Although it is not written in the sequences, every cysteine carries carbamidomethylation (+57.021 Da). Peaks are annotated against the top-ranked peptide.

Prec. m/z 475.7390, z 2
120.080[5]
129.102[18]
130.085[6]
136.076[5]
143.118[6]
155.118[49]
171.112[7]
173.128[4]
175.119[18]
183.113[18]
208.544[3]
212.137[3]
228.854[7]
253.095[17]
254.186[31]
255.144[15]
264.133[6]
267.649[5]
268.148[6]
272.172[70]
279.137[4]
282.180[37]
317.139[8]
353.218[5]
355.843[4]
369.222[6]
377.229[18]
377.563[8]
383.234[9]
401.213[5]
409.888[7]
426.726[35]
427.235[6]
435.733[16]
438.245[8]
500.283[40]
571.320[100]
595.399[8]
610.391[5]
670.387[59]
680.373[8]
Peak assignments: 175.119 y1; 272.172 y2; 401.213 y3; 500.283 y4; 571.320 y5; 670.387 y6; 255.144 y2-NH3; 383.234 y7-H2O 2+; 183.113 b2-H3PO4; 282.180 b3-H3PO4; 353.218 b4-H3PO4; 253.095 a2; 143.118 VA-CO internal; 171.112 VA internal
Suggested sequence: S[Phospho]IVAVEPR [0.99]
Molecular formula: C38H68N11O15P
Precursor mass error: +0.1 ppm
Cleavages seen: 6 of 7
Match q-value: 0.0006
Protein: Zinc finger MYM-type protein 4 (ZMYM4, Q5VZL5)
Protein positions: 1181-1188
Taxon: Homo sapiens

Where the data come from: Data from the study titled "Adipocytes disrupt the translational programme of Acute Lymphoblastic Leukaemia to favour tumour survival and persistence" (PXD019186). The sample derives from Homo sapiens. enzyme=trypsin. The spectra were recorded on Q Exactive.